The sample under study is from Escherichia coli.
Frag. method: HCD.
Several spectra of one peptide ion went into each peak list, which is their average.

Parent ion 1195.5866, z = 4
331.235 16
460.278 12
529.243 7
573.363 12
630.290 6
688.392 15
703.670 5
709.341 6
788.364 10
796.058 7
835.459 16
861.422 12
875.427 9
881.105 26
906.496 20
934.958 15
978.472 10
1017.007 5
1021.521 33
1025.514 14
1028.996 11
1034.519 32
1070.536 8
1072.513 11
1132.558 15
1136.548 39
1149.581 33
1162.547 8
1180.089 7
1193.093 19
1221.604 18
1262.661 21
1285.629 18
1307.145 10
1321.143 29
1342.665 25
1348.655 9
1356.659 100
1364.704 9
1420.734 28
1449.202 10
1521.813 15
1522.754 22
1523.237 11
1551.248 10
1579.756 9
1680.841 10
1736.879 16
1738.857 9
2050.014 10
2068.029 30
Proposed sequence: MVEERDFDAIRPVYFSTSQLGQAAPSFGGTTGTLQDAFDLEALK (prob. 95%) / M(+15.99)VEERDFDAIRPVFFSTSQLGQAAPSFGGTTGTLQDAFDLEALK (prob. 5%)
Formula: C212H324N54O70S
Calculated mass: 4778.3174 Da
Matched intensity: 73%
Bonds covered: 22 of 43
Ion assignments (best match): y3 331.24, y4 460.28, y5 573.36, y6 688.39, y7 835.46, b14^2+ 861.42, b23^3+ 881.11, y8 906.50, b15^2+ 934.96, b16^2+ 978.47, y9 1021.52, y20-H2O^2+ 1025.51, b17^2+ 1029.00, y20^2+ 1034.52, b18^2+ 1072.51, y10-NH3 1132.56, b19^2+ 1136.55, y10 1149.58, b20^2+ 1193.09, b21^2+ 1221.60, y11 1262.66, b22^2+ 1285.63, b23^2+ 1321.14, b24^2+ 1356.66, y13 1420.73, y17 1736.88, y20-H2O 2050.01, y20 2068.03